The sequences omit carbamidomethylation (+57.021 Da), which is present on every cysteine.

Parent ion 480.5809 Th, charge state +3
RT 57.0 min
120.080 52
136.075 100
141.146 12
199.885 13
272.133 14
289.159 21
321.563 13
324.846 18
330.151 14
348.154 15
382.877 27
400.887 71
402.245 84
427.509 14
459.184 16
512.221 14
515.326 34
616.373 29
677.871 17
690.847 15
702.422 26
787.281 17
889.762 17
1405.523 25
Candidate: QAFEAYNTLLNR, 0.90
Mods: none
Precursor mass error: +0.3 ppm
Matched intensity: 56%
Backbone bonds with an ion: 4 of 11
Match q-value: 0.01
Order not shown by the fragments: Q1-N7, N11-R12
Fragment ions: y(2) 289.16 | y(3) 402.25 | y(4) 515.33 | y(5) 616.37 | y(2)-NH3 272.13 | b(3)-NH3 330.15 | b(4)-NH3 459.18 | int. AFE 348.15 | imm. F 120.08 | imm. Y 136.08

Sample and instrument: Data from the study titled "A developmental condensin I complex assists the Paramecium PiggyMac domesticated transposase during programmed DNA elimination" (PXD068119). Sample species: Paramecium tetraurelia. The protease used was trypsin. The instrument was timsTOF Pro 2.